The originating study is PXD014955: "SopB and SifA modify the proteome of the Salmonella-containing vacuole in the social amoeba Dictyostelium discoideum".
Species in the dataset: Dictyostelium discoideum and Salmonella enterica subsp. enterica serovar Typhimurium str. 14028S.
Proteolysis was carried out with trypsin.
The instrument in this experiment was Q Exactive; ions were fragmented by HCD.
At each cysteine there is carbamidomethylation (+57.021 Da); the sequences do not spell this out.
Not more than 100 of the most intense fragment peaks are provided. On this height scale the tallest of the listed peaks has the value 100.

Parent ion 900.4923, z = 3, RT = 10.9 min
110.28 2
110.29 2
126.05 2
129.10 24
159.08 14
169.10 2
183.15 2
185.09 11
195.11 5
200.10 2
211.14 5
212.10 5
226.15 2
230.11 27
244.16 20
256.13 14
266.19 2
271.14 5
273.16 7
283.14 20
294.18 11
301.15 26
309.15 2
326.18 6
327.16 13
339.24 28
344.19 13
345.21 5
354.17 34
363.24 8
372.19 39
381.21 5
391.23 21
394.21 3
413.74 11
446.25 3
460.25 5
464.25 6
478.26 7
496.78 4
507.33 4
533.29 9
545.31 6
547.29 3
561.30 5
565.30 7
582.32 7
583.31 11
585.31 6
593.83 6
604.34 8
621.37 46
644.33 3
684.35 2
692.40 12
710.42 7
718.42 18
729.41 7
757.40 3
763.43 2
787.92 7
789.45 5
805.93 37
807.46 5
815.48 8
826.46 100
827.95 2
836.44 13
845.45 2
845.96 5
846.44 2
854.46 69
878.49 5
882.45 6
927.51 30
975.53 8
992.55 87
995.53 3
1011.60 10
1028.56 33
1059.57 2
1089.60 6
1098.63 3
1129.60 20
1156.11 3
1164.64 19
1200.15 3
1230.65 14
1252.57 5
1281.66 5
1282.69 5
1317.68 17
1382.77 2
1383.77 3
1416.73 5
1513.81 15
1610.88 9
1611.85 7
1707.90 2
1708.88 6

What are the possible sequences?
TGAAAPLKPANPPPVSTTTTPPVSTTPK - high

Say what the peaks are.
{"y1-H2O": 129.10, "b2": 159.08, "int(AP)": 169.10, "int(PL-CO)": 183.15, "int(PP)": 195.11, "int(GAA)": 200.10, "int(PL)": 211.14, "b3-H2O": 212.10, "y2-H2O": 226.15, "b3": 230.11, "y2": 244.16, "int(GAAA)": 271.14, "a4": 273.16, "b4-H2O": 283.14, "int(PPV)": 294.18, "b4": 301.15, "int(NPP)": 309.15, "int(PLK)": 339.24, "a5": 344.19, "y3": 345.21, "b5-H2O": 354.17, "b5": 372.19, "int(PPVS)": 381.21, "int(PPPV)": 391.23, "y8++": 413.74, "y4": 446.25, "y9++": 464.25, "int(PPPVS)": 478.26, "b11++": 496.78, "y5": 533.29, "b12++": 545.31, "y11++": 565.30, "b7": 582.32, "int(PPVSTT)": 583.31, "b13-NH3++": 585.31, "b13++": 593.83, "int(PLKPAN)": 621.37, "b8-H2O": 692.40, "b8": 710.42, "y7": 729.41, "y15++": 757.40, "b9-H2O": 789.45, "y16++": 805.93, "b9": 807.46, "y8": 826.46, "b18-NH3++": 827.95, "b18++": 836.44, "y17-H2O++": 845.45, "y17++": 854.46, "b10": 878.49, "y9": 927.51, "b11-NH3": 975.53, "b11": 992.55, "y20++": 995.53, "y10": 1028.56, "y21++": 1059.57, "b12": 1089.60, "y11": 1129.60, "y23-NH3++": 1156.11, "y23++": 1164.64, "y24++": 1200.15, "y12": 1230.65, "y13": 1317.68, "b15": 1382.77, "b15 iso1": 1383.77, "y14": 1416.73, "y15": 1513.81, "y17": 1707.90}

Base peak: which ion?
m/z 826.46 is assigned as y8, that is, the last 8 residues (PPVSTTPK), charge 1+.

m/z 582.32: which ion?
At m/z 582.32: b7, corresponding to the first 7 residues (TGAAAPL), charge 1+.

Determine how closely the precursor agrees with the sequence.
theoretical_mz=900.4920; error=+0.3 ppm.